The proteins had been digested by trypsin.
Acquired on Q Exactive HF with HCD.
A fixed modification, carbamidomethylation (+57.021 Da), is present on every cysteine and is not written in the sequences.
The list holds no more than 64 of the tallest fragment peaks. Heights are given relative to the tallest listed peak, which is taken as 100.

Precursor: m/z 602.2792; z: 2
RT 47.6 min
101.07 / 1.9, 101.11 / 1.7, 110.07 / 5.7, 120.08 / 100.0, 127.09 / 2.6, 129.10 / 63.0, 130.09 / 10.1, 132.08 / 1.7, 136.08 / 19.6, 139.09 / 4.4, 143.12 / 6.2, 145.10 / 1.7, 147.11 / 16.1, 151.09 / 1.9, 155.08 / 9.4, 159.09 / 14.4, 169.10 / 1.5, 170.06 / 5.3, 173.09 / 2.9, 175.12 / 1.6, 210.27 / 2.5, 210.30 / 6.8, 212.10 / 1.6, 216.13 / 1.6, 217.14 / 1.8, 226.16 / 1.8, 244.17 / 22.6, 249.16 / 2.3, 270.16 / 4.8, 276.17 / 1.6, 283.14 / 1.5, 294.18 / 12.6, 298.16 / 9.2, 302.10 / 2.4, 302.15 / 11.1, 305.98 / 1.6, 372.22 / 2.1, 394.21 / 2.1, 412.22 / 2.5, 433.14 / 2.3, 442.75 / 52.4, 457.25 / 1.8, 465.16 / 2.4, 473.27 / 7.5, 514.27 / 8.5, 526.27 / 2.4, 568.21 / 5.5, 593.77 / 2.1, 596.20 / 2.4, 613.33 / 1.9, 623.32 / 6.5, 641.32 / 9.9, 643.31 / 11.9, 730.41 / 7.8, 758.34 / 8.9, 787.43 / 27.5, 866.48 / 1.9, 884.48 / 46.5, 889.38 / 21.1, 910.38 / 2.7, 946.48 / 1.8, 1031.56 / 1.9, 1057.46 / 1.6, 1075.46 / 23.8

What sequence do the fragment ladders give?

The precursor sits at m/z 602.2792 with charge 2+, so the neutral mass is 1202.544 Da.

y series, C-terminal residue first, counted from water plus a proton (19.018):
y1 147.11: +128.09 = K
y2 294.18: +147.07 = F
y3 457.25: +163.07 = Y
y4 514.27: +57.02 = G
y5 643.31: +129.04 = E
y6 758.34: +115.03 = D
y7 889.38: +131.04 = M
y8 1075.46: +186.08 = W
Remaining mass between the last y ion and MH+: 128.09 = K

The spectrum matches KWMDEGYFK, whose calculated mass is 1202.543 Da.

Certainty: confident, 99%
Annotation: y1 (147.11), y2 (294.18), y3 (457.25), y4 (514.27), y5 (643.31), y6 (758.34), y7 (889.38), y8 (1075.46), b7 (910.38), y1-H2O (129.10), y1-NH3 (130.09), y2-H2O (276.17), b2-NH3 (298.16), a1 (101.11), prec-NH3++ (593.77), internal-DEG (302.10), internal-MDEG (433.14), internal-DEGY (465.16), immonium F (120.08), immonium Y (136.08), immonium W (159.09)